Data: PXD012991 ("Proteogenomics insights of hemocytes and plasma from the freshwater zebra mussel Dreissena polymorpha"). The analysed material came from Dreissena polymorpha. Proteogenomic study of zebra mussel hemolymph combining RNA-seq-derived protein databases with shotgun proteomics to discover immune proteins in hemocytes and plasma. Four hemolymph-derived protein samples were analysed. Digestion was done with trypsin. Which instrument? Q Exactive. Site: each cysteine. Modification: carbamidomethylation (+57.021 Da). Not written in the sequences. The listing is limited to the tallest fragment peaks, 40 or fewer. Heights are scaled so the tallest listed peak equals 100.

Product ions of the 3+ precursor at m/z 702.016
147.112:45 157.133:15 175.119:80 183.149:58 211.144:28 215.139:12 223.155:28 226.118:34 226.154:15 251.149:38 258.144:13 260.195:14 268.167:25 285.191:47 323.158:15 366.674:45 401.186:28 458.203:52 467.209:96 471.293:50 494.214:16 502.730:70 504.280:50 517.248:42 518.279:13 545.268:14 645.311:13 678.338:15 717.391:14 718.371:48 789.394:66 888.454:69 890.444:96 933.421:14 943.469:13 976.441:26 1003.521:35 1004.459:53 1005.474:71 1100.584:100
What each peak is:
y10	1100.58
b8^2	467.21
y8	890.44
b9^2	502.73
y7	789.39
PL-CO internal	183.15
b9	1004.46
b8-H2O^2	458.20
y6	718.37
y1	147.11
b6^2	366.67
b4	517.25
b2	251.15
y9	1003.52
b7-H2O^2	401.19
PL internal	211.14
a2	223.16
b9-NH3^2	494.21
b5^2	323.16
y13-NH3^2	678.34
y2	260.20
b8	933.42
y4	518.28
b5	645.31
LT internal	215.14
Best candidate: HLEHQSSNAPLTAAEEELK
Probability: 0.99
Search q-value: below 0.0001
Source protein: ADF-H domain-containing protein (DPMN_129831, A0A9D4K0W8)
Position in protein: 39-57